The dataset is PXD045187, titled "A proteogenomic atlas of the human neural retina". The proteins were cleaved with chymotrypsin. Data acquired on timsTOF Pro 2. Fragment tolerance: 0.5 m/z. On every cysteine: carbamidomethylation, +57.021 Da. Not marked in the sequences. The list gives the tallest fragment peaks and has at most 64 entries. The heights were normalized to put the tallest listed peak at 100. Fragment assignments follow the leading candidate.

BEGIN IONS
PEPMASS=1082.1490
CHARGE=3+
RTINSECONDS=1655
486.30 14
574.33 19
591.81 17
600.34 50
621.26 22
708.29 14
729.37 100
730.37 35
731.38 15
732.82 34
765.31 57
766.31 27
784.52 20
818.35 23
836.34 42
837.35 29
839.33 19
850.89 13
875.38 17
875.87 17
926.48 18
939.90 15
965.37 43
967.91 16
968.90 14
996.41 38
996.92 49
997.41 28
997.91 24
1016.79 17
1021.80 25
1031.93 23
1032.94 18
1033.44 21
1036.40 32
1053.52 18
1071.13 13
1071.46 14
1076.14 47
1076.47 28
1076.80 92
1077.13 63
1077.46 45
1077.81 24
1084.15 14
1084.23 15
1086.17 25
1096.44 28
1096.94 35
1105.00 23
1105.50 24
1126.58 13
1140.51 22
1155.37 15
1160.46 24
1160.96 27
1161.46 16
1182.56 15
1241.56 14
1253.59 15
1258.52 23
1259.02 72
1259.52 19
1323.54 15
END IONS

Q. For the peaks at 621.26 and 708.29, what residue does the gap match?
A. A gap of 87.03 fits serine (S), residue mass 87.03.

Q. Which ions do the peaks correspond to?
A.
- y5+, 621.26
- y6+, 708.29
- y7+, 765.31
- y8+, 836.34
- y9+, 965.37
- y10+, 1036.40
- y16++, 732.82
- y21++, 875.38
- y23++, 967.91
- y24++, 996.41
- y25++, 1031.93
- y26++, 1096.94
- y27++, 1160.96
- y29++, 1259.02
- y30++, 1323.54
- b4+, 486.30
- b5+, 600.34
- b6+, 729.37
- b9+, 1053.52
- b10+, 1182.56
- b11+, 1253.59
- b25++, 1105.50
- b26++, 1140.51
- y19++ or y8-H2O+, 818.35
- prec-H2O+++, 1076.14
- b6+ iso1, 730.37
- y7+ iso1, 766.31

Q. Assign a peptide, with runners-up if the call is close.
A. IQMLNEPVQEAGGQGGGGGGGSGGIAEAGSGHMNY
Match probability: 0.99
Other possibilities: n/a

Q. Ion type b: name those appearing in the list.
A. b4, b5, b6, b9, b10, b11, b25 and b26.

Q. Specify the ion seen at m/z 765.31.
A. The m/z 765.31 peak is y7+, meaning the last 7 residues (GSGHMNY), charge 1+.

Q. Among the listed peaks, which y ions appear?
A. y5, y6, y7, y8, y9, y10, y16, y21, y23, y24, y25, y26, y27, y29 and y30.